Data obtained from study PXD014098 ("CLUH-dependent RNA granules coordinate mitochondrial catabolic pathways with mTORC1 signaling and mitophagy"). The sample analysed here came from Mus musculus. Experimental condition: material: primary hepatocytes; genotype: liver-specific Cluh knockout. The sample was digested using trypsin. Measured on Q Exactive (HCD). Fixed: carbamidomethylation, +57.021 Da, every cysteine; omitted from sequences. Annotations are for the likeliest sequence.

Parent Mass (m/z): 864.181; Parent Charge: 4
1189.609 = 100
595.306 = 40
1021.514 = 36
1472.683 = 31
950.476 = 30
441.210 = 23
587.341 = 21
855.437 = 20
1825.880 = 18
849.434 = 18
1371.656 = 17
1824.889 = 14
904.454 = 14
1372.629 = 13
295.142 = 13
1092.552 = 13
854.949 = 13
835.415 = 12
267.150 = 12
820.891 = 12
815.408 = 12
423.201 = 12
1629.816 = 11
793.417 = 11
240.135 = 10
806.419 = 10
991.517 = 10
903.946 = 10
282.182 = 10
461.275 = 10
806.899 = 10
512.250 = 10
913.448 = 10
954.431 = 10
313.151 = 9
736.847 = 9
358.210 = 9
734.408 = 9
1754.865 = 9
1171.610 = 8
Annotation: y(4) (461.275) | y(7) +SSV (734.408) | y(8) +D (849.434) | y(9) +T (950.476) | y(10) +A (1021.514) | y(11) +A (1092.552) | y(12) +P (1189.609) | y(12)++ (595.306) | y(16) (1629.816) | y(16)++ (815.408) | y(20)++ (991.517) | b(2) +FF (295.142) | b(11) (1371.656) | b(12) +T (1472.683) | b(12)++ (736.847) | b(14)++ +PA (820.891) | b(16) +IA (1824.889) | y(12)-H2O (1171.610) | y(16)-NH3++ (806.899) | b(16)-H2O++ (903.946) | b(16)-NH3++ (904.454) | a(2) (267.150) | int. PAA (240.135) | int. PAI (282.182) | int. PQS (313.151) | int. PQSQ (441.210) | b(16) isotope (1825.880)
Proposed peptide: FFNEVFRDSTQTPAIAPQSQPAATDSSVSVQK (90%)
Mods: none
Formula: C151H233N41O52
Theoretical neutral mass: 3452.6848 Da
Intensity explained: 76%
Protein's organism: Mus musculus
Precursor neutral mass: 3452.695 Da
Stretches of unproven order: N3-Q11, P13-A14, I15-A16, P17-Q20, S26-V28, S29-K32